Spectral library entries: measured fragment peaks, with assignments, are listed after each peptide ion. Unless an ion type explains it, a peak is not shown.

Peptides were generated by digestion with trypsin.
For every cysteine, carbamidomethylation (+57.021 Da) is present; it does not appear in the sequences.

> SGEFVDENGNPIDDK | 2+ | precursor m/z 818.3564
-----
587.3116 <100> <y5>
377.1677 <94> <y3>
441.2026 <58> <internal PIDD>
326.1728 <56> <internal PID>
872.4137 <46> <y8>
569.3016 <44> <y5-H2O>
286.1179 <29> <internal NGN>
1116.5009 <29> <y10>
1215.5392 <29> <y11>
362.1747 <25> <internal FVD>
246.1122 <25> <a3>
403.1672 <23> <b4-H2O>
684.3248 <23> <y6-NH3>
502.2349 <19> <b5-H2O>
701.3500 <19> <y6>
764.3196 <19> <b7>
1001.4346 <12> <y9>
-----
Posterior probability: 99%

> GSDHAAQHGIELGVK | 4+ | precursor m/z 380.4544
-----
303.2065 <100> <y3>
431.1871 <85> <b9++>
402.6770 <81> <b8++>
416.2923 <49> <y4>
322.1187 <44> <internal SDH-H2O>
340.1261 <44> <internal SDH>
246.1862 <35> <y2>
715.4530 <35> <y7>
411.1687 <33> <internal SDHA>
324.1353 <31> <internal DHA>
422.1837 <29> <b9-H2O++>
545.3345 <27> <y5>
667.2940 <25> <b7>
369.1534 <24> <a4>
539.2347 <22> <b6>
468.1884 <21> <b5>
393.6716 <21> <b8-H2O++>
552.2557 <20> <b11++>
397.1535 <18> <b4>
649.2744 <17> <b7-H2O>
-----
Posterior probability: 99%